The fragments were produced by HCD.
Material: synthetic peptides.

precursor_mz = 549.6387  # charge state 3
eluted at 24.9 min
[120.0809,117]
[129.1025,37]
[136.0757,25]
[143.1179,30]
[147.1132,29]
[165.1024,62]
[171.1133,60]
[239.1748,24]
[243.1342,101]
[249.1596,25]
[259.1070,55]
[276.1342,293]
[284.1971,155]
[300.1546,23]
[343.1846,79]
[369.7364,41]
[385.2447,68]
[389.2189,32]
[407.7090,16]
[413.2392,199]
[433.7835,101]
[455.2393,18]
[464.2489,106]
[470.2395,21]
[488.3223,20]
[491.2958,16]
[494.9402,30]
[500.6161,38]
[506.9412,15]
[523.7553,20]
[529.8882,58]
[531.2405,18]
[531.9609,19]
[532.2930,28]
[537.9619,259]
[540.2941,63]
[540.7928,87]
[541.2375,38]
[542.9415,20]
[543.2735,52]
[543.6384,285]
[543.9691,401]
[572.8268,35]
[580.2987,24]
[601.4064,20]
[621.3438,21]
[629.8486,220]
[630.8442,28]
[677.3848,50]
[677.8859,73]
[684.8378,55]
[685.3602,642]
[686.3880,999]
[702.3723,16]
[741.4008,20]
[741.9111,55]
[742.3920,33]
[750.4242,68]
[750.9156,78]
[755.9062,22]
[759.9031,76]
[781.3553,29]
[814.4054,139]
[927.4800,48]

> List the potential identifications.
FQINYDKHIKVNK (prob. 0.99)

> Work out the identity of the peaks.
{"y1": 147.1132, "y4": 488.3223, "y5": 601.4064, "y6++": 369.7364, "y7++": 433.7835, "y8++": 491.2958, "y9++": 572.8268, "y10++": 629.8486, "y11++": 686.3880, "y12++": 750.4242, "y12+++": 500.6161, "b2": 276.1342, "b3": 389.2189, "b6": 781.3553, "b8++": 523.7553, "b9++": 580.2987, "b12++": 750.9156, "y1-H2O": 129.1025, "y10-NH3++": 621.3438, "y11-H2O++": 677.3848, "y11-NH3++": 677.8859, "y12-NH3++": 741.9111, "b2-NH3": 259.1070, "b11-NH3++": 685.3602, "b12-NH3++": 742.3920, "parent-H2O+++": 543.6384, "parent-NH3+++": 543.9691, "F immonium": 120.0809, "Y immonium": 136.0757}